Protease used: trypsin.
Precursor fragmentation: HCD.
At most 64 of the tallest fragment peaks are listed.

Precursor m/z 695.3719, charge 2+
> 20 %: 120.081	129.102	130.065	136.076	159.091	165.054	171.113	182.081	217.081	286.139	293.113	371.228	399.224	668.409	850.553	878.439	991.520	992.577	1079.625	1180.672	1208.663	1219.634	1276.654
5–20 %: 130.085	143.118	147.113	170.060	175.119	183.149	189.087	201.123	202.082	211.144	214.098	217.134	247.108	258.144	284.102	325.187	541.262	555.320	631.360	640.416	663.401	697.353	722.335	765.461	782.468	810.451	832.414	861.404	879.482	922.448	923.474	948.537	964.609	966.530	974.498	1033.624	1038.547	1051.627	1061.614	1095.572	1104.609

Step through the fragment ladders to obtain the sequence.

The 2+ precursor ion, m/z 695.3719, has neutral mass 1388.729 Da.

y series read C-terminus first; origin at water plus a proton (19.018):
y1 182.081: +163.063 = Y
y 722.335: +540.254 = an open gap
y 878.439: +156.104 = R
y 991.520: +113.081 = L/I
y 1104.609: +113.089 = L/I
y 1219.634: +115.025 = D
y 1276.654: +57.020 = G
Beyond the last y ion, up to the whole peptide (MH+): 113.08 = L/I

Series: b; read from: N-terminus; start: a proton (1.007):
b2 171.113: +170.106 = a gap that may be A + V, or G + L/I (this step gives no order)
b3 286.139: +115.026 = D
b4 399.224: +113.085 = L/I
b6 668.409: +269.185 = a gap that may be L/I + R (this step gives no order)
b7 765.461: +97.052 = P
b 1079.625: +314.164 = a gap that may be K + W (this step gives no order)
b 1208.663: +129.038 = E
Gap from the last b ion to MH+ - H2O: 163.06 = Y

Combined: LGDLLRP{314.164}EY. These steps give only the mass of each gap. Read L as L or I.

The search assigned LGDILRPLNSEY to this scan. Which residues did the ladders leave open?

LNS accounts for the 314.164 gap (calc. 314.159).
Calculated mass 1388.730 Da; observed 1388.729 Da.

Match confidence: near certain
Fragment matches:
| m/z | ion |
|---|---|
| 136.076 | imm. Y |
| 143.118 | a2 |
| 171.113 | b2 |
| 182.081 | y1 |
| 183.149 | int. PL-CO |
| 189.087 | int. SE-CO |
| 202.082 | int. NS |
| 211.144 | int. PL |
| 217.081 | int. SE |
| 258.144 | a3 |
| 286.139 | b3 |
| 293.113 | y2-H2O |
| 325.187 | int. PLN |
| 371.228 | a4 |
| 399.224 | b4 |
| 541.262 | int. PLNSE |
| 640.416 | a6 |
| 668.409 | b6 |
| 722.335 | y6 |
| 765.461 | b7 |
| 861.404 | y7-NH3 |
| 878.439 | y7 |
| 974.498 | y8-NH3 |
| 991.520 | y8 |
| 1051.627 | a10 |
| 1061.614 | b10-H2O |
| 1079.625 | b10 |
| 1104.609 | y9 |
| 1180.672 | a11 |
| 1208.663 | b11 |
| 1219.634 | y10 |
| 1276.654 | y11 |